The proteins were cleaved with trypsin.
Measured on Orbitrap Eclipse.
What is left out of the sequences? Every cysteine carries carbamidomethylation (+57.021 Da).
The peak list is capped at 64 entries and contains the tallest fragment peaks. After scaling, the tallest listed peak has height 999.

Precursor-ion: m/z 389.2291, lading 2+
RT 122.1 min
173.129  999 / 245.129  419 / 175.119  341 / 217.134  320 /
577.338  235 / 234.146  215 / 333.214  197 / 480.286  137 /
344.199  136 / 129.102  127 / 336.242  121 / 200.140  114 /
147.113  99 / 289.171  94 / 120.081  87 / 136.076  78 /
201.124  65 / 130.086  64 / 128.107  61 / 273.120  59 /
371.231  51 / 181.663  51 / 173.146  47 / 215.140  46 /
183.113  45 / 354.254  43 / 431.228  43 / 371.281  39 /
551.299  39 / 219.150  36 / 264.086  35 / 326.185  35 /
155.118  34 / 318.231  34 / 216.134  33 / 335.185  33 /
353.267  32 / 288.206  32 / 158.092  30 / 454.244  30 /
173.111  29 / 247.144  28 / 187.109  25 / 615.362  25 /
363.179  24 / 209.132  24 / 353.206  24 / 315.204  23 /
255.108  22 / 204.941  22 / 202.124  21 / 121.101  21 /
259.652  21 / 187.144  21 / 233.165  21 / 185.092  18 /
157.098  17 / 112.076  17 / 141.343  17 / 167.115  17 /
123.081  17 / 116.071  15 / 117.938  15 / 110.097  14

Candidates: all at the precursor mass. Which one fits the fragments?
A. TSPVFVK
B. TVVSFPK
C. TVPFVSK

TVPFVSK, option C.

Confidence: firm, 99%
Peaks accounted for: 173.129 = a2, 245.129 = internal PF, 217.134 = internal PF-CO, 577.338 = y5, 234.146 = y2, 333.214 = y3, 480.286 = y4, 344.199 = internal VPF, 129.102 = y1-H2O, 147.113 = y1, 289.171 = y5^2, 120.081 = imm F, 201.124 = b2, 130.086 = y1-NH3, 183.113 = b2-H2O, 431.228 = internal PFVS, 219.150 = internal FV-CO, 216.134 = y2-H2O, 247.144 = internal FV, 187.109 = internal VS, 315.204 = y3-H2O